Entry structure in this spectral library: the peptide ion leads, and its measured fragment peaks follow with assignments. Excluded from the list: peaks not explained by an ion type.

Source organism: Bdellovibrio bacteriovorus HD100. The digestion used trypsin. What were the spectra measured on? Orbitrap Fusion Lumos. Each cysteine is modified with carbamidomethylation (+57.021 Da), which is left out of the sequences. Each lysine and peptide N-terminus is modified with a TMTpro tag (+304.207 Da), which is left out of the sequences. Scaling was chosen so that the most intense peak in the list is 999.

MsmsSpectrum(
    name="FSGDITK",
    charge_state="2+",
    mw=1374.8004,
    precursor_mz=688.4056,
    msms={305.215: (314, "intact tag"), 424.288: (227, "a1"), 451.320: (524, "y1"), 452.284: (530, "b1"), 511.319: (58, "a2"), 539.314: (134, "b2"), 552.368: (498, "y2"), 596.334: (105, "b3"), 665.452: (491, "y3"), 679.402: (88, "prec-H2O(2+)"), 711.363: (999, "b4"), 780.478: (96, "y4"), 796.455: (58, "a5"), 824.447: (376, "b5"), 837.497: (182, "y5"), 907.485: (72, "b6-H2O"), 924.531: (461, "y6"), 925.497: (311, "b6")}
)
How sure: 0.99

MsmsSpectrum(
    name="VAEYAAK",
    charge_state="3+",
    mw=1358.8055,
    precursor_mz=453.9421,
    msms={136.075: (534, "immonium Y"), 207.113: (28, "int. YA-CO"), 235.107: (25, "int. YA"), 261.681: (34, "y2(2+)"), 305.213: (122, "intact tag"), 376.286: (89, "a1"), 404.282: (307, "b1"), 451.319: (635, "y1"), 475.319: (276, "b2"), 522.355: (502, "y2"), 576.365: (126, "a3"), 593.392: (168, "y3"), 604.361: (999, "b3"), 739.431: (73, "y4-NH3"), 767.424: (273, "b4"), 838.458: (35, "b5")}
)
How sure: 0.98

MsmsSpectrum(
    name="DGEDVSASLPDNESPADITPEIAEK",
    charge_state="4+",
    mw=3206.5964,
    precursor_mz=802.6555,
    msms={227.102: (338, "int. PE"), 284.124: (250, "int. PAD"), 305.214: (88, "intact tag"), 327.130: (152, "int. PDN"), 340.186: (150, "int. PEI"), 369.213: (133, "int. ASLP"), 371.156: (93, "int. SPAD"), 397.208: (92, "int. PADI"), 420.241: (123, "b1"), 451.320: (730, "y1"), 456.171: (207, "int. PDNE"), 495.792: (412, "y6(2+)"), 498.256: (117, "int. PADIT"), 540.265: (53, "int. PEIAE"), 543.205: (293, "int. PDNES"), 562.352: (87, "y2-H2O"), 580.363: (673, "y2"), 606.307: (211, "b3"), 651.399: (993, "y3"), 703.322: (61, "b4-H2O"), 721.332: (999, "b4"), 764.481: (367, "y4"), 820.401: (719, "b5"), 889.421: (231, "b6-H2O"), 893.529: (86, "y5"), 907.434: (146, "b6"), 960.460: (49, "b7-H2O"), 978.469: (240, "b7"), 990.580: (885, "y6"), 1047.491: (761, "b8-H2O"), 1065.501: (383, "b8"), 1091.623: (204, "y7"), 1160.573: (328, "b9-H2O"), 1178.586: (282, "b9"), 1204.716: (69, "y8"), 1487.829: (91, "y11")}
)
How sure: 0.99

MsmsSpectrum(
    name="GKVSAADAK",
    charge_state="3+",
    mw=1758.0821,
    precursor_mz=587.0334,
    msms={305.214: (398, "intact tag"), 397.774: (304, "b2(2+)"), 433.308: (185, "y1-H2O"), 447.308: (288, "b3(2+)"), 451.320: (714, "y1"), 490.821: (379, "b4(2+)"), 522.357: (999, "y2"), 526.340: (399, "b5(2+)"), 619.374: (776, "b7(2+)"), 637.384: (261, "y3"), 654.891: (343, "b8(2+)"), 866.486: (589, "y6"), 965.558: (238, "y7"), 1237.744: (377, "b7")}
)
How sure: 0.99

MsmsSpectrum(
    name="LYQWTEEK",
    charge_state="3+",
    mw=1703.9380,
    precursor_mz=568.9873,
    msms={159.091: (502, "immonium W"), 203.102: (62, "int. TE-CO"), 213.087: (22, "int. TE-H2O"), 226.163: (23, "y1(2+)"), 231.097: (62, "int. TE"), 281.680: (26, "y2-H2O(2+)"), 292.129: (25, "int. YQ"), 305.214: (128, "intact tag"), 390.304: (122, "a1"), 418.298: (674, "b1"), 451.320: (569, "y1"), 553.366: (61, "a2"), 562.352: (125, "y2-H2O"), 580.363: (506, "y2"), 581.362: (582, "b2"), 681.427: (126, "a3"), 691.393: (90, "y3-H2O"), 709.416: (999, "b3"), 810.453: (192, "y4"), 895.495: (52, "b4"), 978.529: (51, "b5-H2O"), 996.541: (33, "b5")}
)
How sure: 0.99